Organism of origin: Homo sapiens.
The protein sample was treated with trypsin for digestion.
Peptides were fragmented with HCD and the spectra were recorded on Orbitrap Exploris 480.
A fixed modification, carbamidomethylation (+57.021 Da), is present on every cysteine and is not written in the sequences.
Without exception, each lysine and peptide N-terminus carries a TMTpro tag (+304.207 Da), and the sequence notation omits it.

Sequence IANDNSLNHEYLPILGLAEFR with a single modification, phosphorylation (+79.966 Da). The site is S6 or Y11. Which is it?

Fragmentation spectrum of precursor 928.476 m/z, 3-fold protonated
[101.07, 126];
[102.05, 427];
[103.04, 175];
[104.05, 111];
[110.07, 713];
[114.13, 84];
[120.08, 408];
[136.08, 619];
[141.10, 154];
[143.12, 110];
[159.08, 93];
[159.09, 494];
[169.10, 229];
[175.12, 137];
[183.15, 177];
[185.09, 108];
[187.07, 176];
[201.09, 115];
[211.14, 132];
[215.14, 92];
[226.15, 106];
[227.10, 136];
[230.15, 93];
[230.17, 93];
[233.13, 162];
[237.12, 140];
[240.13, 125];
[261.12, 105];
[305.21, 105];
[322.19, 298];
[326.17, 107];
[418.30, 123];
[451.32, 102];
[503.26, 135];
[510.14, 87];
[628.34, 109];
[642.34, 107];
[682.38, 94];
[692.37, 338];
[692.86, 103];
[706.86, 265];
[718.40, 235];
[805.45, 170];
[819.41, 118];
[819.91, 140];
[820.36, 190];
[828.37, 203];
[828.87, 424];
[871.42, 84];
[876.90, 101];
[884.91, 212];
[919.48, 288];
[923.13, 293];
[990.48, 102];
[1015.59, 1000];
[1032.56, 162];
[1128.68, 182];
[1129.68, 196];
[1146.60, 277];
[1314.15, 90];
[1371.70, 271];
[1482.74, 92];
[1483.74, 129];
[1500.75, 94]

The location is Y11: IANDNSLNHEY(ph)LPILGLAEFR. A modification at Y11 accounts for b6 at 919.48, b8 at 1146.60 and y11 at 1371.70, whereas one at S6 does not.

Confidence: very strong, 99%
Fragment assignments: 102.05 is imm. E, 110.07 is imm. H, 120.08 is imm. F, 136.08 is imm. Y, 175.12 is y1, 183.15 is int(LP-CO), 201.09 is int(AE), 211.14 is int(LP), 305.21 is intact tag, 322.19 is y2, 418.30 is b1, 510.14 is int(HEY(ph)), 642.34 is b9++, 692.37 is y6, 706.86 is b10++, 718.40 is b4, 805.45 is y7, 819.41 is y13++, 819.91 is y13++ M+1, 828.37 is b11++, 884.91 is b12++, 919.48 is b6, 1015.59 is y9, 1032.56 is b7, 1128.68 is y10, 1129.68 is y10 M+1, 1146.60 is b8, 1371.70 is y11, 1482.74 is y12-H2O, 1483.74 is y12-H2O M+1, 1500.75 is y12